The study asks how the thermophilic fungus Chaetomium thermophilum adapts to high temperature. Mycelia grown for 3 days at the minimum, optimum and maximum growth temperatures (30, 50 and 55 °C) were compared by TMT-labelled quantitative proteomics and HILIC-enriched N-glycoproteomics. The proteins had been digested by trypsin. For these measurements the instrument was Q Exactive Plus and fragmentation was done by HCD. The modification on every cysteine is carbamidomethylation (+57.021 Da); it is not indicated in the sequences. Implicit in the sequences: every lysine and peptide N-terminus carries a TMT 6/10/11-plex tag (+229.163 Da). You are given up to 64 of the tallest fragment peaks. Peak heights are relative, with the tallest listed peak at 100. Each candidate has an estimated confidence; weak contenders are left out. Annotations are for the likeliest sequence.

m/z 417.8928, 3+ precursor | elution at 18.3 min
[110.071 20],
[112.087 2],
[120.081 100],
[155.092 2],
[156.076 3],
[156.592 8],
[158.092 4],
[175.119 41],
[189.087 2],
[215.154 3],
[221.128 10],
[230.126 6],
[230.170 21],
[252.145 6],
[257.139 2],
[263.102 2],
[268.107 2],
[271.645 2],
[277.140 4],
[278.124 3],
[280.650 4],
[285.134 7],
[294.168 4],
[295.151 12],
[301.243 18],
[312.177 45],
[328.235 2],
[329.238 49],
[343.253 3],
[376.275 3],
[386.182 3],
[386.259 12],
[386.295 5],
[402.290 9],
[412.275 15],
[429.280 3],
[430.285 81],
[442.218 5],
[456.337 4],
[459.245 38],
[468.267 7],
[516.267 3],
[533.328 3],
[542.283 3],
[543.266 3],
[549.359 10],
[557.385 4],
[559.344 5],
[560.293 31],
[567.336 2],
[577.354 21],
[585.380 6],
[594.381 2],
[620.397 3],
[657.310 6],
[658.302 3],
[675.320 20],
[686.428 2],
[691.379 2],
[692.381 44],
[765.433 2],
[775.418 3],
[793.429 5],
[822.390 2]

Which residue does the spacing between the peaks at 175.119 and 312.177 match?
The gap is 137.058, which matches histidine (H), residue mass 137.059.

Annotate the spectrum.
- y(1) +R, 175.119
- y(2) +H, 312.177
- y(2)++, 156.592
- y(3) +F, 459.245
- y(3)++, 230.126
- y(4) +T, 560.293
- y(4)++, 280.650
- y(5) +D, 675.320
- y(6) +F, 822.390
- b(1) +V, 329.238
- b(2) +T, 430.285
- b(3) +F, 577.354
- b(4) +D, 692.381
- b(5) +T, 793.429
- y(1)-NH3, 158.092
- y(2)-H2O, 294.168
- y(2)-NH3, 295.151
- y(3)-NH3, 442.218
- y(4)-H2O, 542.283
- y(4)-NH3, 543.266
- y(4)-H2O++, 271.645
- y(5)-H2O, 657.310
- b(2)-H2O, 412.275
- b(3)-H2O, 559.344
- b(5)-H2O, 775.418
- a(1), 301.243
- a(2), 402.290
- a(3), 549.359
- a(5), 765.433
- internal-FH-CO, 257.139
- internal-FD, 263.102
- internal-FH, 285.134
- internal-TFH, 386.182
- immonium H, 110.071
- immonium R-NH3, 112.087
- immonium F, 120.081
- whole tag, 230.170

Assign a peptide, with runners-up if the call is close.
- VTFDTFHR	99%

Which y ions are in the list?
y1, y2, y3, y4, y5 and y6.

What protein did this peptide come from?
Uncharacterized protein (CTHT_0018540, G0S2U7, Chaetomium thermophilum), residues 74 to 81.